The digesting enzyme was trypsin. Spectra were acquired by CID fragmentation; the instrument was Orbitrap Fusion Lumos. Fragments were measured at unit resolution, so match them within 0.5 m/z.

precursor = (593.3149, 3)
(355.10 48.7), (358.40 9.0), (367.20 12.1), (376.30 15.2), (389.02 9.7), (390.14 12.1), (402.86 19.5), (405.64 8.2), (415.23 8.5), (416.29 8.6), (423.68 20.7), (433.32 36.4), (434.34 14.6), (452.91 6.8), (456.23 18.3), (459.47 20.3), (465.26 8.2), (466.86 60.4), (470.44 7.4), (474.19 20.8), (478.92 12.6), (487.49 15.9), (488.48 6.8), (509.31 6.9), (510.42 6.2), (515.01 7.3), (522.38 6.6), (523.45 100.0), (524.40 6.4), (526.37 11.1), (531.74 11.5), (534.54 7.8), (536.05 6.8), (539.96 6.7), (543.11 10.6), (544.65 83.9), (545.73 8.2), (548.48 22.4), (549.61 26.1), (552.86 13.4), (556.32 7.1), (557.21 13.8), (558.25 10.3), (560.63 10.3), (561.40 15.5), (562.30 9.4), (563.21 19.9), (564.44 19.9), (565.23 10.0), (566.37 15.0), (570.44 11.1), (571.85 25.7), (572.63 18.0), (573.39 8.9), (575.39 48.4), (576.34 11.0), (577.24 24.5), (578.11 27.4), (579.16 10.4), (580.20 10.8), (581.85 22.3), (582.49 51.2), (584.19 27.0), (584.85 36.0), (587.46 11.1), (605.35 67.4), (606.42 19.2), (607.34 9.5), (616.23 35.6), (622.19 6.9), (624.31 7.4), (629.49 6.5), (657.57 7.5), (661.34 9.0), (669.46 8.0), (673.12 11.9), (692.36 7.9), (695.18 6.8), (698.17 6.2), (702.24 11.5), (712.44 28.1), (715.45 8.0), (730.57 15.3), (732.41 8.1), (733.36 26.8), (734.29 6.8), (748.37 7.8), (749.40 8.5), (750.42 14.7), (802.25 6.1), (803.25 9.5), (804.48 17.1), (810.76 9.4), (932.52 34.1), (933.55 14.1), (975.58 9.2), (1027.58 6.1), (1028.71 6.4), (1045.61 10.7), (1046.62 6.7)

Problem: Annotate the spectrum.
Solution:
* 376.30 = y1 +K[TMT6plex]
* 433.32 = y2 +G
* 548.48 = y3 +D
* 605.35 = y4 +G
* 733.36 = y5 +Q
* 423.68 = y6^2 +L
* 390.14 = b1 +[TMT6plex]-C[Carbamidomethyl]
* 584.19 = b3 +PP
* 804.48 = b5 +GY
* 932.52 = b6 +Q
* 466.86 = b6^2
* 1045.61 = b7 +L
* 523.45 = b7^2
* 616.23 = b9^2 +QG
* 1027.58 = b7-H2O
* 556.32 = a3
* 434.34 = y2 iso1
* 606.42 = y4 iso1
* 734.29 = y5 iso1
* 933.55 = b6 iso1
* 1046.62 = b7 iso1

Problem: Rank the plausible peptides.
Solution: [TMT6plex]-C[Carbamidomethyl]PPGYQLQGDGK[TMT6plex] (confident)

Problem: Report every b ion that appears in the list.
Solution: b1, b3, b5, b6, b7 and b9.

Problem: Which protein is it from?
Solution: Multiple epidermal growth factor-like domains protein 6 (Megf6, Q80V70), residues 148 to 159.

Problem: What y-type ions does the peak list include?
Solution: y1, y2, y3, y4, y5 and y6.